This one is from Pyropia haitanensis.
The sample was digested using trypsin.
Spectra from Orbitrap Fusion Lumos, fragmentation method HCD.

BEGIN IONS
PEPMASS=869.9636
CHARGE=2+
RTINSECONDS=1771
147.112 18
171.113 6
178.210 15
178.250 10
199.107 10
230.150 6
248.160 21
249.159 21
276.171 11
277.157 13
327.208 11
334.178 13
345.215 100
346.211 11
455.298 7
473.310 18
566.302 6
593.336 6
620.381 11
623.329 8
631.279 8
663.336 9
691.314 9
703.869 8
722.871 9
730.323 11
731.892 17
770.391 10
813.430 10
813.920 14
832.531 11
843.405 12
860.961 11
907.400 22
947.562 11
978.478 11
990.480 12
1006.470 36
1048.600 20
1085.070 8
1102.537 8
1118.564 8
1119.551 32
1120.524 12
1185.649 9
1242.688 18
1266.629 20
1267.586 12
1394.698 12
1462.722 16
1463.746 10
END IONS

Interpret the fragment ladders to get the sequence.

The precursor is at m/z 869.9636, its charge is 2+, and its neutral mass is 1737.913 Da.

y series (read from the C-terminus; start 19.018, water plus a proton):
y1 147.112: +128.094 = K
y2 248.160: +101.048 = T
y3 345.215: +97.055 = P
y4 473.310: +128.095 = K
y5 620.381: +147.071 = F
y7 832.531: +212.150 = perhaps L/I + V (order unknown)
y8 947.562: +115.031 = D
y9 1048.600: +101.038 = T
y10 1185.649: +137.049 = H
y11 1242.688: +57.039 = G
The gap from the last y ion to the whole peptide (MH+) is 496.23, which corresponds to a gap, not read here

From the N-terminus, the b series, with one proton (1.007) as its origin:
b2 277.157: +276.150 = perhaps L/I + Y (order unknown)
b3 334.178: +57.021 = G
b? 691.314: +357.136 = a gap, not read here
b? 907.400: +216.086 = perhaps C + L/I, or D + T, or E + S (order unknown)
b? 1006.470: +99.070 = V
b? 1119.551: +113.081 = L/I
b? 1266.629: +147.078 = F

b 334.178 plus y 1242.688 differs from the neutral mass plus two protons by 163.06 = Y

Partial sequence: [276.150]GYGHTDVLFKPTK. L is written for L/I.

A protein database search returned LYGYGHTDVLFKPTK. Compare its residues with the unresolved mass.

276.150 = LY (calculated 276.147)
The whole peptide comes to 1737.909 Da, against 1737.913 measured.

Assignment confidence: 99%
Labelled peaks: 147.112 [y1], 171.113 [PT-CO internal], 199.107 [PT internal], 230.150 [y2-H2O], 248.160 [y2], 249.159 [a2], 276.171 [FK internal], 277.157 [b2], 327.208 [y3-H2O], 334.178 [b3], 345.215 [y3], 455.298 [y4-H2O], 473.310 [y4], 593.336 [y10++], 620.381 [y5], 691.314 [b6], 722.871 [y13-H2O++], 731.892 [y13++], 813.430 [y14++], 832.531 [y7], 860.961 [precursor-H2O++], 907.400 [b8], 947.562 [y8], 978.478 [a9], 1006.470 [b9], 1048.600 [y9], 1119.551 [b10], 1185.649 [y10], 1242.688 [y11], 1266.629 [b11], 1394.698 [b12]